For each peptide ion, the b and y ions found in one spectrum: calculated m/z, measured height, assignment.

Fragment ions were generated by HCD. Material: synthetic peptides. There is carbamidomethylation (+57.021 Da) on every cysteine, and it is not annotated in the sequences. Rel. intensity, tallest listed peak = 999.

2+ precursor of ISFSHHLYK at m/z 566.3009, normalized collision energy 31
147.113 = 360 y1;
201.123 = 320 b2;
310.176 = 410 y2;
349.193 = 70 y5++;
392.709 = 200 y6++;
423.260 = 130 y3;
466.243 = 400 y7++;
509.759 = 999 y8++;
560.319 = 320 y4;
572.283 = 20 b5;
697.378 = 250 y5;
709.342 = 370 b6;
784.410 = 470 y6;
822.426 = 230 b7;
931.478 = 480 y7;
985.489 = 140 b8;
1018.510 = 619 y8

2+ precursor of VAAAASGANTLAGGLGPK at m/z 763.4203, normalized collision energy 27
171.113 = 220 b2;
242.150 = 470 b3;
244.166 = 50 y2;
301.187 = 170 y3;
313.187 = 460 b4;
384.224 = 240 b5;
414.271 = 30 y4;
471.256 = 40 b6;
471.293 = 40 y5;
528.314 = 250 y6;
571.812 = 40 y13++;
599.351 = 300 y7;
607.330 = 70 y14++;
642.849 = 90 y15++;
678.367 = 100 y16++;
712.435 = 200 y8;
713.886 = 30 y17++;
813.483 = 200 y9;
927.526 = 420 y10;
998.563 = 270 y11;
1055.584 = 739 y12;
1142.616 = 999 y13;
1213.654 = 519 y14;
1225.654 = 10 b15;
1284.691 = 120 y15;
1355.728 = 70 y16

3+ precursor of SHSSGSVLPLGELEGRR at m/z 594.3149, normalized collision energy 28
175.119 = 10 y1;
194.624 = 10 y3++;
225.098 = 420 b2;
312.130 = 60 b3;
513.788 = 40 y9++;
570.330 = 20 y10++;
619.864 = 20 y11++;
642.284 = 10 b7;
663.380 = 30 y12++;
691.891 = 100 y13++;
725.862 = 10 b15++;
735.407 = 310 y14++;
755.368 = 20 b8;
778.923 = 999 y15++;
1026.569 = 10 y9